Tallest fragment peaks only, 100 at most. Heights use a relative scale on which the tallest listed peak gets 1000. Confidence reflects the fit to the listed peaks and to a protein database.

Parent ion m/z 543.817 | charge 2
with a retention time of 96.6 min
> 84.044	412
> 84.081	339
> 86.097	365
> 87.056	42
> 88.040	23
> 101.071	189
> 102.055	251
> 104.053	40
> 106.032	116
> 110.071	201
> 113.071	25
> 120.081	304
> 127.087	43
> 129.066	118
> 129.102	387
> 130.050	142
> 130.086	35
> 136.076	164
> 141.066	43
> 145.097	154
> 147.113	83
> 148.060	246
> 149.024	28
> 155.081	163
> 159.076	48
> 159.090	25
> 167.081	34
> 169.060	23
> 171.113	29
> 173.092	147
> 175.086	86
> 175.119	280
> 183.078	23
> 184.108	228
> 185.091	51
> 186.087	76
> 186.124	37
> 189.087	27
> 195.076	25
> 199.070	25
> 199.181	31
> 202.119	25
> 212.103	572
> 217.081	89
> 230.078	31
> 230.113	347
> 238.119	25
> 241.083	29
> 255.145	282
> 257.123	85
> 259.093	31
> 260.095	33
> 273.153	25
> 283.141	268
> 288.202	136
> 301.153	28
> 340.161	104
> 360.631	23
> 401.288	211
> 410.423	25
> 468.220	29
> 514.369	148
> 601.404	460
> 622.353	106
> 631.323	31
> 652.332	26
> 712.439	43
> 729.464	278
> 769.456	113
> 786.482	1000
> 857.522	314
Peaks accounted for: y1 +R = 175.119; y2 +I = 288.202; y3 +L = 401.288; y4 +L = 514.369; y5 +S = 601.404; y6 +Q = 729.464; y7 +G = 786.482; y8 +A = 857.522; b2 +AG = 129.066; b3 +T = 230.113; b4 +A = 301.153; y6-NH3 = 712.439; y7-NH3 = 769.456; b3-H2O = 212.103; b4-H2O = 283.141; b5-H2O = 340.161; b6-H2O = 468.220; a2 = 101.071; a3 = 202.119; int GT-H2O = 141.066; int TA-CO = 145.097; int TA-H2O = 155.081; int GT = 159.076; int TA = 173.092; int GQ = 186.087; int AGQ = 257.123; imm(Q-NH3) = 84.044; imm(L/I) = 86.097
Proposed peptide: AGTAGQSLLIR
Reliability: 0.99
Competing matches: -
Mods: none
Calculated monoisotopic mass: 1085.6193 Da
Bond coverage: 9 of 10
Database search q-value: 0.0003
Order taken from the database: A1-G2

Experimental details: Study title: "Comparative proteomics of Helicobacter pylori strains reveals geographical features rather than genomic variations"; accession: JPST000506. Experimental condition: organism: Helicobacter pylori. Cleavage enzyme: trypsin.